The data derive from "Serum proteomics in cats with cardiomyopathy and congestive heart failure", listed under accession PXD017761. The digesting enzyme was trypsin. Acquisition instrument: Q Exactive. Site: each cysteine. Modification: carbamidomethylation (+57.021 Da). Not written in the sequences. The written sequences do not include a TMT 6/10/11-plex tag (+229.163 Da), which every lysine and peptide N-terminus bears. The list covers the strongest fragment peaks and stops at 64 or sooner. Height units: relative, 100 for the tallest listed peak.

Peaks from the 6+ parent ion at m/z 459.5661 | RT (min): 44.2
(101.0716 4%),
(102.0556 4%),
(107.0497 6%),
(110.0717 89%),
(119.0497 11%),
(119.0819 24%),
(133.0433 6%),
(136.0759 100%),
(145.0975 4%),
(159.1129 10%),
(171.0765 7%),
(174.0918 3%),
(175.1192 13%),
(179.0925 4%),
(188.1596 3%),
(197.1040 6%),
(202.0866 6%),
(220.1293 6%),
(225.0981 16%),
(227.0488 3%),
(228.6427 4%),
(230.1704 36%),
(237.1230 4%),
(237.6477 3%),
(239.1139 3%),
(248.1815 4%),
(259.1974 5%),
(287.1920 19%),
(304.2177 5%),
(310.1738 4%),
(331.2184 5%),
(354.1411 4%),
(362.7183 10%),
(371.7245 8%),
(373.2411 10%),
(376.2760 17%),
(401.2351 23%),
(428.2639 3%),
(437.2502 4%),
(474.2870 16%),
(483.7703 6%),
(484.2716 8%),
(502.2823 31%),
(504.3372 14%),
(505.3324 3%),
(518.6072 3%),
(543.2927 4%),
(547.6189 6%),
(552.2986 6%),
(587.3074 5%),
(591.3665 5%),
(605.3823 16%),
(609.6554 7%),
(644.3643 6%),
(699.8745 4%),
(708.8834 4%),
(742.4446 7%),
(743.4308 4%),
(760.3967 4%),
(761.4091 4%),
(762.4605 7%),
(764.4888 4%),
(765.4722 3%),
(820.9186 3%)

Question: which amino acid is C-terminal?
Lysine (K)

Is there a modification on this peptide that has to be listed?
None to report.

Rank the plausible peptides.
1) GNTYTCSVSHEALHSHHTQK, 0.99

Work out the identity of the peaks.
136.08 immonium Y, 110.07 immonium H, 230.17 whole tag, 502.28 b3+, 401.24 b2+, 287.19 b1+, 376.28 y1+, 225.10 int. SH, 605.38 y3+, 474.29 a3+, 504.34 y2+, 373.24 a2+, 362.72 y4-H2O++, 371.72 y4++, 484.27 b3-H2O+, 609.66 y14+++, 742.44 y4+, 552.30 y7++, 644.36 y9++, 133.04 immonium C(cam), 483.77 y6++, 197.10 int. SH-CO, 547.62 y12+++, 259.20 a1+, 708.88 y10++, 699.87 y10-H2O++, 354.14 int. SHE, 102.06 immonium E, 543.29 y7-H2O++, 101.07 immonium Q, 518.61 y11+++, 239.11 int. HT, 820.92 y12++